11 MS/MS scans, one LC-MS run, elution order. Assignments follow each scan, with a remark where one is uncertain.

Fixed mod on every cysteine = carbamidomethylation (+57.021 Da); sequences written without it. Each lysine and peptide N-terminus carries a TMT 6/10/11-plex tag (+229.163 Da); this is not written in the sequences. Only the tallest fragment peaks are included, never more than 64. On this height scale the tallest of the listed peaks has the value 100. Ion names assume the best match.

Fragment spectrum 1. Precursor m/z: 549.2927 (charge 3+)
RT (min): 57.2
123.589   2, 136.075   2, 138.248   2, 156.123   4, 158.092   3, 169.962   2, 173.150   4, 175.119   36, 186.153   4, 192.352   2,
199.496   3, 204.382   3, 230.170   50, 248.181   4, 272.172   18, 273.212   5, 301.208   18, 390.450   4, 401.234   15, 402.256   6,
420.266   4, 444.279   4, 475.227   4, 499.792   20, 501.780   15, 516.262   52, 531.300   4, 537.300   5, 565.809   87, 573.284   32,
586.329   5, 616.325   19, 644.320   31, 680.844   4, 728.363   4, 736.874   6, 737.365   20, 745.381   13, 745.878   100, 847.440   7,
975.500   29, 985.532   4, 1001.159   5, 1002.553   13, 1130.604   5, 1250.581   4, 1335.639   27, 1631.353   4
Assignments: {"y1 +R": 175.119, "y4 +NGE": 475.227, "y7 +P[+15.9949]GK": 1002.553, "y7++": 501.780, "y8++ +A": 537.300, "y9 +G": 1130.604, "y9++": 565.809, "b2 +GN": 401.234, "b3 +D": 516.262, "b4 +G": 573.284, "b5 +A": 644.320, "b8++ +P[+15.9949]GK": 586.329, "y1-NH3": 158.092, "y7-NH3": 985.532, "a5": 616.325, "tag ion": 230.170}
Proposed sequence: GNDGAP[+15.9949]GKNGER
Estimated probability: 75%
Alternative assignments: -

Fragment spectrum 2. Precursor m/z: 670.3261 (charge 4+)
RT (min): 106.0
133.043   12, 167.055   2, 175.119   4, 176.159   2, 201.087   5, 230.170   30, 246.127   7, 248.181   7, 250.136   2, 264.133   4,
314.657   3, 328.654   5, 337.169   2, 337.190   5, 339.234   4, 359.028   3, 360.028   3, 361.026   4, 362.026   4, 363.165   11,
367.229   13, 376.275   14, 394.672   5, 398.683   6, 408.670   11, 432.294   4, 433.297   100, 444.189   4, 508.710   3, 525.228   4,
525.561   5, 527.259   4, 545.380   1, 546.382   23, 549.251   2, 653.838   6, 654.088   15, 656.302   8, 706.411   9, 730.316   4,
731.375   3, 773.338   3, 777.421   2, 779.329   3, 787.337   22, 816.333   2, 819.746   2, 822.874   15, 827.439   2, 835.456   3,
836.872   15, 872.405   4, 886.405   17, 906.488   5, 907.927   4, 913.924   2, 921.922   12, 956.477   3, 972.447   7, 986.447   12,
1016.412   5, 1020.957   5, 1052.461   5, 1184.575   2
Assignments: {"y1 +K": 376.275, "y2 +G": 433.297, "y3 +L": 546.382, "y4 +C": 706.411, "y5 +E": 835.456, "y6 +A": 906.488, "b1 +H": 367.229, "b2 +C": 527.259, "b2++": 264.133, "b3 +E": 656.302, "b3++": 328.654, "b4 +C": 816.333, "b4++": 408.670, "b5++ +A": 444.189, "b6 +E": 1016.412, "b6++": 508.710, "b10++": 730.316, "b11++ +N": 787.337, "b11+++": 525.228, "b12++ +V": 836.872, "b13++ +V": 886.405, "b14++ +A": 921.922, "b15++ +E": 986.447, "a1": 339.234, "internal AE": 201.087, "imm(C(cam))": 133.043, "tag ion": 230.170, "b11+++ M+1": 525.561}
Proposed sequence: HCECAEEGTRNVVAECLGK via the M+1 peak
Estimated probability: 99%
Alternative assignments: -
Chemical formula: C103[13C]8H183N31[15N]2O37S3; Monoisotopic mass: 2676.2824 Da; Bonds covered: 15 of 18; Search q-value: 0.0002

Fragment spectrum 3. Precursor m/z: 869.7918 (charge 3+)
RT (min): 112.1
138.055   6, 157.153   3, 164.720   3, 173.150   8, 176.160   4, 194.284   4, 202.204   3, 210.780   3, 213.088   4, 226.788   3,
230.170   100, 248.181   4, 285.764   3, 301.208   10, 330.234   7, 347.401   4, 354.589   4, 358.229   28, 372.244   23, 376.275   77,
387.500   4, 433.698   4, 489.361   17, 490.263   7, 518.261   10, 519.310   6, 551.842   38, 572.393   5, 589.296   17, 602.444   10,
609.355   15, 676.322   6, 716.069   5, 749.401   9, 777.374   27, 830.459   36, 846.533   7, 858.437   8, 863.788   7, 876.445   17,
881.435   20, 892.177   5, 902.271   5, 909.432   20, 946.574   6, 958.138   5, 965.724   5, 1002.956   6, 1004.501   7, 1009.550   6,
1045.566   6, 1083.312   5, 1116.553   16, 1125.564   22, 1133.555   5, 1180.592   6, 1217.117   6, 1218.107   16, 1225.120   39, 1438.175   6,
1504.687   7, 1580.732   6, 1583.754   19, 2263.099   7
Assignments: {"y1 +K": 376.275, "y2 +L": 489.361, "y3 +L": 602.444, "y6 +TNE": 946.574, "y7++ +R": 551.842, "y8++ +D": 609.355, "y15++": 1009.550, "b1 +Q": 358.229, "b2 +C": 518.261, "b3 +A": 589.296, "b4 +S": 676.322, "b5 +T": 777.374, "b6 +V": 876.445, "b7 +Q": 1004.501, "b11": 1504.687, "b15++": 1002.956, "y17-NH3++": 1116.553, "b6-H2O": 858.437, "a1": 330.234, "a2": 490.263, "p-NH3+++": 863.788, "tag ion": 230.170}
Proposed sequence: QCASTVQQQEDRTNELLK via the M+1 peak
Estimated probability: 98%
Alternative assignments: -
Chemical formula: C102[13C]8H186N30[15N]2O38S; Monoisotopic mass: 2605.3536 Da; Bonds covered: 13 of 17; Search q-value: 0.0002

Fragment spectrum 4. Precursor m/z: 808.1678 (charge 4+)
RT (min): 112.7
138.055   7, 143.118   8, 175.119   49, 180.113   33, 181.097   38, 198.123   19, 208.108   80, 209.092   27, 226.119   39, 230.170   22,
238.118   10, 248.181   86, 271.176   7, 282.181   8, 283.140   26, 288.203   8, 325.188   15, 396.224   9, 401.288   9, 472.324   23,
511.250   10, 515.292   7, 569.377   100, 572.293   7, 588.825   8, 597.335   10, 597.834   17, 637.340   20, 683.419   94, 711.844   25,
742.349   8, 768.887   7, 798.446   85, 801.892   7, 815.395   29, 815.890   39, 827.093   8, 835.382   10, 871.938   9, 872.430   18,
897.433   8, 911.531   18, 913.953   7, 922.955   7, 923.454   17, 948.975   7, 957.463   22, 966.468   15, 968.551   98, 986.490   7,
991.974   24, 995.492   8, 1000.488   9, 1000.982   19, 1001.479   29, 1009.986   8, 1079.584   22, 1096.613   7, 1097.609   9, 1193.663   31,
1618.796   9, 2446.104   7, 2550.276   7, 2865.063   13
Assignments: {"y1 +R": 175.119, "y2 +L": 288.203, "y3 +L": 401.288, "y4 +A": 472.324, "y5 +P": 569.377, "y6 +N": 683.419, "y7 +D": 798.446, "y8 +L": 911.531, "y9 +G": 968.551, "y10 +Q": 1096.613, "y11 +P": 1193.663, "y11++": 597.335, "y2-NH3": 271.176, "y10-NH3": 1079.584, "y11-NH3++": 588.825, "b14-H2O++": 815.395, "b14-NH3++": 815.890, "b15-H2O++": 871.938, "b15-NH3++": 872.430, "b16-NH3++": 922.955, "b17-NH3++": 966.468, "b18-NH3++": 1009.986, "internal PQ-CO": 198.123, "internal PQ": 226.119, "internal PAL": 282.181, "internal PQG": 283.140, "internal PQGL": 396.224, "internal PQGLD": 511.250, "tag ion": 230.170, "y11++ M+1": 597.834, "b16-NH3++ M+1": 923.454, "y10 M+1": 1097.609}
Proposed sequence: QPPGTQQSHSSPGEITSSPQGLDNPALLR via the M+1 peak
Estimated probability: 90%
Alternative assignments: -
Chemical formula: C134[13C]4H223N40[15N]O48; Monoisotopic mass: 3227.6374 Da; Bonds covered: 11 of 28; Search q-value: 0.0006

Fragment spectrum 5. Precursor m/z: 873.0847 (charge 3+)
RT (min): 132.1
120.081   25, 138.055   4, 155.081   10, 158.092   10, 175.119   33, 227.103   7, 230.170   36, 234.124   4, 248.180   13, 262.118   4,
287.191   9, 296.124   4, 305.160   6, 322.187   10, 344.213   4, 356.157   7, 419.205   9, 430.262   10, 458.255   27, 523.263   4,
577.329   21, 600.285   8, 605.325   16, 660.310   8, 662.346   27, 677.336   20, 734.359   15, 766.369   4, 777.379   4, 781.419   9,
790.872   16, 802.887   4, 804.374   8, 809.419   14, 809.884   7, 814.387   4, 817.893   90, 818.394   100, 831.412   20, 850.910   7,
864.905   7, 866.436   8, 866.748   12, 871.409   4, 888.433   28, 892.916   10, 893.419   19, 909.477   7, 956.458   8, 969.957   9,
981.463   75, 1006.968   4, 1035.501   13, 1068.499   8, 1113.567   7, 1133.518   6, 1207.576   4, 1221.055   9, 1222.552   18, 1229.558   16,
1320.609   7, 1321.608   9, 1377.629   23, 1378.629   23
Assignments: {"y1 +R": 175.119, "y7": 893.419, "y10 +SAR": 1207.576, "y11 +N": 1321.608, "y1-NH3": 158.092, "p-H2O+++": 866.748, "tag ion": 230.170}
Proposed sequence: LSSEM[+15.9949]NTSTVNSAREELMESR via the M+1 peak
Estimated probability: 15%
Alternative assignments: M[+15.9949]REAEAAQ[+0.9840]GQAGDETYLDIFR (confidence 10%); M[+15.9949]REAEAAQGQ[+0.9840]AGDETYLDIFR (confidence 5%)

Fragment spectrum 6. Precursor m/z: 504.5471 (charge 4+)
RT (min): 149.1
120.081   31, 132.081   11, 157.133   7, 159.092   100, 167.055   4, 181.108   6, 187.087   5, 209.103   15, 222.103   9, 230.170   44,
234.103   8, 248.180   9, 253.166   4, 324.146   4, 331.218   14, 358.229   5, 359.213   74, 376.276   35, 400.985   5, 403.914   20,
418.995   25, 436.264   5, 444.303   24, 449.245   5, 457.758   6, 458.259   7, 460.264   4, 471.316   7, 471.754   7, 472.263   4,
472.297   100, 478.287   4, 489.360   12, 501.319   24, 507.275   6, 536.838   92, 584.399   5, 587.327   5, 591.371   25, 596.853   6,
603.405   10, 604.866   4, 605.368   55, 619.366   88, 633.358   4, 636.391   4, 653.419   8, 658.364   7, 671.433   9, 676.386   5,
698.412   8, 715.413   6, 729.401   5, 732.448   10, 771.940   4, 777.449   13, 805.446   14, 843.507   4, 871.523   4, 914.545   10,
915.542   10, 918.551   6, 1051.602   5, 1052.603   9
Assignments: {"y1 +K": 376.276, "y2 +L": 489.360, "y3 +N": 603.405, "y4 +E": 732.448, "y6++ +LR": 501.319, "y7++ +A": 536.838, "y7+++": 358.229, "y8++ +H": 605.368, "y8+++": 403.914, "y9++ +W": 698.412, "y10++ +F": 771.940, "b1 +E": 359.213, "b2 +L": 472.297, "b3 +F": 619.366, "b4 +W": 805.446, "b5++ +H": 471.754, "b6++ +A": 507.275, "y4-NH3": 715.413, "y5-NH3": 871.523, "y5-NH3++": 436.264, "y8-NH3++": 596.853, "b8-NH3++": 633.358, "a1": 331.218, "a2": 444.303, "a3": 591.371, "a4": 777.449, "internal HA-CO": 181.108, "internal HA": 209.103, "internal WH": 324.146, "internal HALR": 478.287, "imm(F)": 120.081, "imm(W)": 159.092, "tag ion": 230.170}
Proposed sequence: ELFWHALRENLK via the M+1 peak
Estimated probability: 99%
Alternative assignments: -
Chemical formula: C89[13C]8H150N22[15N]2O22; Monoisotopic mass: 2013.1566 Da; Bonds covered: 10 of 11; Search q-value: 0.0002

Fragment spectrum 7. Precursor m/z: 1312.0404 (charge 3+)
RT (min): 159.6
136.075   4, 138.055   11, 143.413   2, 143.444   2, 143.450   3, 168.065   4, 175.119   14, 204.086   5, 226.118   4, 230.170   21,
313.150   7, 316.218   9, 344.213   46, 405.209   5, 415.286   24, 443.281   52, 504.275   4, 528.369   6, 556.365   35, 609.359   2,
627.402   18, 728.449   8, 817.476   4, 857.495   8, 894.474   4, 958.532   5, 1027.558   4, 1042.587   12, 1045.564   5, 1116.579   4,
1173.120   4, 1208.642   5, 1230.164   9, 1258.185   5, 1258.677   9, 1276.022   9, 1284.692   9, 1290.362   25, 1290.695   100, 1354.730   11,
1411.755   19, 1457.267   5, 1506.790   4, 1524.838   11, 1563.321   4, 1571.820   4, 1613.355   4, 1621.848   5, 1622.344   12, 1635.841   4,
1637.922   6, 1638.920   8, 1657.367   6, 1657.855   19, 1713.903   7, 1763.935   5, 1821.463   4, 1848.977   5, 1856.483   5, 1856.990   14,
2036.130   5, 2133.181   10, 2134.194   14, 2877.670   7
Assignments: {"y1 +R": 175.119, "y3 +TE": 405.209, "y4 +V": 504.275, "y7 +SLI": 817.476, "y9 +PQ": 1042.587, "y12 +PSQ": 1354.730, "y13 +G": 1411.755, "y14 +L": 1524.838, "y15 +I": 1637.922, "y19": 2036.130, "y20 +P": 2133.181, "b1 +N": 344.213, "b2 +V": 443.281, "b3 +I": 556.365, "b4 +A": 627.402, "b5 +T": 728.449, "b6 +E": 857.495, "b7 +T": 958.532, "b8 +S": 1045.564, "b9 +Y": 1208.642, "b8-H2O": 1027.558, "b14-H2O": 1635.841, "a1": 316.218, "a2": 415.286, "a3": 528.369, "p-CH4SO+++": 1290.362, "internal QP": 226.118, "internal PSQ": 313.150, "internal PPTTVI": 609.359, "imm(Y)": 136.075, "tag ion": 230.170, "p-CH4SO+++ M+1": 1290.695, "y15 M+1": 1638.920, "y20 M+1": 2134.194}
Proposed sequence: NVIATETSYVTGSTM[+15.9949]PPTTVILGPSQPQSLIVTER via the M+1 peak
Estimated probability: 85%
Alternative assignments: -
Chemical formula: C169[13C]4H287N42[15N]O58S; Monoisotopic mass: 3932.0655 Da; Bonds covered: 20 of 34; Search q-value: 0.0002

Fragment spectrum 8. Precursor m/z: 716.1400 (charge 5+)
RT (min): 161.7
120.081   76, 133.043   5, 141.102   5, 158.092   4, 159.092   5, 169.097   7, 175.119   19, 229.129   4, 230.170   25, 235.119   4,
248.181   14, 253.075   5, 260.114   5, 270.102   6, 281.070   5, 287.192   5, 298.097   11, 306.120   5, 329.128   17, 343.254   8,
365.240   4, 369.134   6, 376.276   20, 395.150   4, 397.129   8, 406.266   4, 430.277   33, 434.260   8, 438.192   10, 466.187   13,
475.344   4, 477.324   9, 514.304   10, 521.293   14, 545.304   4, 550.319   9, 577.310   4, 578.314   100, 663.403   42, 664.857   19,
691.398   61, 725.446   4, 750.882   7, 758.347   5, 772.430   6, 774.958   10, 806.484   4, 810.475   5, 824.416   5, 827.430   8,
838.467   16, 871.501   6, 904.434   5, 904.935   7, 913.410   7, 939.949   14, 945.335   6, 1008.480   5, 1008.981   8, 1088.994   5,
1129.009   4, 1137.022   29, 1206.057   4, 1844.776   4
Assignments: {"y1 +R": 175.119, "y4 +LAA": 430.277, "y5 +D": 545.304, "y7 +VQ": 772.430, "y8 +V": 871.501, "y9++ +R": 514.304, "y11++ +WD": 664.857, "y13++ +GD": 750.882, "y14++ +F": 824.416, "y15++ +C": 904.434, "y16++ +A": 939.949, "y17++ +H": 1008.480, "y19++ +PC": 1137.022, "y19+++": 758.347, "y23+++": 913.410, "b1 +G": 287.192, "b2 +F": 434.260, "b3 +S": 521.293, "b4 +G": 578.314, "b5 +I": 691.398, "b6 +F": 838.467, "y1-NH3": 158.092, "y2-NH3": 229.129, "a2": 406.266, "a4": 550.319, "a5": 663.403, "a6": 810.475, "internal PA-CO": 141.102, "internal PA": 169.097, "internal HP": 235.119, "internal CH-CO": 270.102, "internal CH": 298.097, "internal PAC": 329.128, "internal ACH": 369.134, "internal CHP": 395.150, "internal PACH": 466.187, "imm(F)": 120.081, "imm(C(cam))": 133.043, "imm(W)": 159.092, "tag ion": 230.170, "y15++ M+1": 904.935, "y17++ M+1": 1008.981}
Proposed sequence: GFSGIFPACHPCHACFGDWDRVVQDLAAR via the M+1 peak
Estimated probability: 99%
Alternative assignments: -
Chemical formula: C155[13C]4H232N45[15N]O43S3; Monoisotopic mass: 3574.6648 Da; Bonds covered: 19 of 28; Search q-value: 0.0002

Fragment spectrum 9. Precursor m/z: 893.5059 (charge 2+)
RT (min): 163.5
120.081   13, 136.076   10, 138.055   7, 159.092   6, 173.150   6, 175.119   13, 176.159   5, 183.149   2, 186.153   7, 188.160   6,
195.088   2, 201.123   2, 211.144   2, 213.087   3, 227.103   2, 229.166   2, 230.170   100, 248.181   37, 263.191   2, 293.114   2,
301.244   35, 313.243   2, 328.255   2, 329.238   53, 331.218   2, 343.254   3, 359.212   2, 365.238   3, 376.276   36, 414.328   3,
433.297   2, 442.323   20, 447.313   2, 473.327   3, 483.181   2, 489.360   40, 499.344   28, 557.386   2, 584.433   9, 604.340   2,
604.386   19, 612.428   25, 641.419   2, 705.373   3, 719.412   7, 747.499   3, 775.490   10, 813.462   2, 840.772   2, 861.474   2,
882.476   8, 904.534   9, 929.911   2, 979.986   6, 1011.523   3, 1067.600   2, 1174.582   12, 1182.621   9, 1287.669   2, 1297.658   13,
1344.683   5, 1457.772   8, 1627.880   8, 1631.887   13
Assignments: {"y1 +K": 376.276, "y2 +L": 489.360, "y3 +D": 604.386, "y4 +D": 719.412, "y5 +Y": 882.476, "y6 +E": 1011.523, "y7 +Y": 1174.582, "y8 +L": 1287.669, "y9 +G": 1344.683, "y10 +L": 1457.772, "b1 +V": 329.238, "b2 +L": 442.323, "b3 +G": 499.344, "b4 +L": 612.428, "b5 +Y": 775.490, "b6 +E": 904.534, "b7 +Y": 1067.600, "b8 +D": 1182.621, "b9 +D": 1297.658, "a1": 301.244, "a2": 414.328, "a4": 584.433, "a5": 747.499, "internal YE": 293.114, "imm(Y)": 136.076, "tag ion": 230.170}
Proposed sequence: VLGLYEYDDLK
Estimated probability: 99%
Alternative assignments: -
Chemical formula: C78[13C]8H134N14[15N]2O24; Monoisotopic mass: 1784.9966 Da; Precursor mass error: +0.4 ppm; Bonds covered: 10 of 10; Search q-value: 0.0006; Peptide ends: one end was not made by the enzyme

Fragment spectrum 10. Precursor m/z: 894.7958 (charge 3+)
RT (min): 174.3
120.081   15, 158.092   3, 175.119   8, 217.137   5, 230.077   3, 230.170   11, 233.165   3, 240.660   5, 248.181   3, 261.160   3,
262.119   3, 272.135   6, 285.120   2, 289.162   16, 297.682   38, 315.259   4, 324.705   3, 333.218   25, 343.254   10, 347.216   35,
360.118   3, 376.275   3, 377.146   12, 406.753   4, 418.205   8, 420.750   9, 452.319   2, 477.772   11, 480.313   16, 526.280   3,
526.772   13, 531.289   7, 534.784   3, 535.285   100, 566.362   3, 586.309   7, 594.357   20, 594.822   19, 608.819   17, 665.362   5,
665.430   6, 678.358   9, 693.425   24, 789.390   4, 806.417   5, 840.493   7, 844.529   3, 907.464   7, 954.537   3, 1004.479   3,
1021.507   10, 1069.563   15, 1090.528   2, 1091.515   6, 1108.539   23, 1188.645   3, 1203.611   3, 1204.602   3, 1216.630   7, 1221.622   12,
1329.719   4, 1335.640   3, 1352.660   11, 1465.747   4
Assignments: {"y1 +R": 175.119, "y2 +N": 289.162, "y3 +E": 418.205, "y4 +I": 531.289, "y5 +F": 678.358, "y6 +Q": 806.417, "y7 +T": 907.464, "y8 +N": 1021.507, "y9 +S": 1108.539, "y10 +L": 1221.622, "y11 +M": 1352.660, "y12 +L": 1465.747, "b1 +L": 343.254, "b2 +H": 480.313, "b2++": 240.660, "b3 +N": 594.357, "b3++": 297.682, "b4 +V": 693.425, "b4++": 347.216, "b5 +F": 840.493, "b5++": 420.750, "b6 +N": 954.537, "b6++": 477.772, "b7 +D": 1069.563, "b7++": 535.285, "b8 +F": 1216.630, "b8++": 608.819, "b9 +L": 1329.719, "b9++": 665.362, "y1-NH3": 158.092, "y2-NH3": 272.135, "y6-NH3": 789.390, "y8-NH3": 1004.479, "y9-H2O": 1090.528, "y9-NH3": 1091.515, "y10-H2O": 1203.611, "y10-NH3": 1204.602, "y11-NH3": 1335.640, "b7-H2O++": 526.280, "b7-NH3++": 526.772, "a1": 315.259, "a2": 452.319, "a3": 566.362, "a4": 665.430, "internal ND": 230.077, "internal FL-CO": 233.165, "internal FL": 261.160, "internal FN": 262.119, "internal FND": 377.146, "imm(F)": 120.081, "tag ion": 230.170}
Proposed sequence: LHNVFNDFLMLSNTQFIENR via the M+1 peak
Estimated probability: 99%
Alternative assignments: -
Chemical formula: C118[13C]4H186N31[15N]O34S; Monoisotopic mass: 2680.3634 Da; Bonds covered: 19 of 19; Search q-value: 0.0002

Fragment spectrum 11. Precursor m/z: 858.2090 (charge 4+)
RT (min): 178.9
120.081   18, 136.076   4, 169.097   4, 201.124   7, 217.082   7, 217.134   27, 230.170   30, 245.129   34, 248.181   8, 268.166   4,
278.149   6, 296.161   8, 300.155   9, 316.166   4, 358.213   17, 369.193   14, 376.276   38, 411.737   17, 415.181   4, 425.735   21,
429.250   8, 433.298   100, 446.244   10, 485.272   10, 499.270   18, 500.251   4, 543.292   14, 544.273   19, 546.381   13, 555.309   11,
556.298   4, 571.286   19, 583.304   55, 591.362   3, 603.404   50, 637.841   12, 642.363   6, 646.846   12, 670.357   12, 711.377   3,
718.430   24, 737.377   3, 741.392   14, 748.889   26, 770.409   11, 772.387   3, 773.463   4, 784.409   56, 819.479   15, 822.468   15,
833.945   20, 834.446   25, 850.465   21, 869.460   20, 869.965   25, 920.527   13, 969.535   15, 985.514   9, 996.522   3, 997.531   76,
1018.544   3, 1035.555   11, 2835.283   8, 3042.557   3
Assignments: {"y1 +K": 376.276, "y2 +G": 433.298, "y3 +L": 546.381, "y4 +G": 603.404, "y5 +D": 718.430, "y6 +T": 819.479, "y7 +T": 920.527, "y8 +D": 1035.555, "b2 +ES": 446.244, "b3 +H": 583.304, "b5 +PG": 737.377, "b5++": 369.193, "b6 +L": 850.465, "b6++": 425.735, "b7 +F": 997.531, "b7++": 499.270, "b10++ +PPT": 646.846, "b12++ +FG": 748.889, "b13++ +A": 784.409, "b14++ +V": 833.945, "b15++ +A": 869.460, "b10-H2O++": 637.841, "b11-H2O++": 711.377, "a3": 555.309, "a6": 822.468, "a7": 969.535, "internal AP": 169.097, "internal DT": 217.082, "internal FP-CO": 217.134, "internal FP": 245.129, "internal PGL": 268.166, "internal PPT-H2O": 278.149, "internal PPT": 296.161, "internal LAD": 300.155, "internal APF": 316.166, "internal LFP": 358.213, "internal ADLD": 415.181, "internal APFL": 429.250, "internal PPTFG": 500.251, "internal PFLAD": 544.273, "internal PPTFGA": 571.286, "imm(F)": 120.081, "tag ion": 230.170, "b14++ M+1": 834.446, "b15++ M+1": 869.965}
Proposed sequence: ESHPGLFPPTFGAVAPFLADLDTTDGLGK via the M+1 peak
Estimated probability: 99%
Alternative assignments: -
Chemical formula: C153[13C]8H244N34[15N]2O46; Monoisotopic mass: 3427.8070 Da; Bonds covered: 18 of 28; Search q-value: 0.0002

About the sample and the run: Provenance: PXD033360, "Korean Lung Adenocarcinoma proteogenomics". Species sampled: Homo sapiens. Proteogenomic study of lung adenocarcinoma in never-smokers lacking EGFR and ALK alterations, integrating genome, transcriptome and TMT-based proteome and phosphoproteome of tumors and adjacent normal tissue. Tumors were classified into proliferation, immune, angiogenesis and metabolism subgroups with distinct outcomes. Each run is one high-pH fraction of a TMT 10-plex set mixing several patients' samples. Recorded for this sample: material: lung tissue; clinical group: never-smoker lung adenocarcinoma without EGFR or ALK alteration; extract: tryptic peptides, high-pH reversed-phase fraction, global proteome; fraction: 2. Proteins were digested with trypsin. The instrument was Q Exactive, and the fragmentation method was HCD.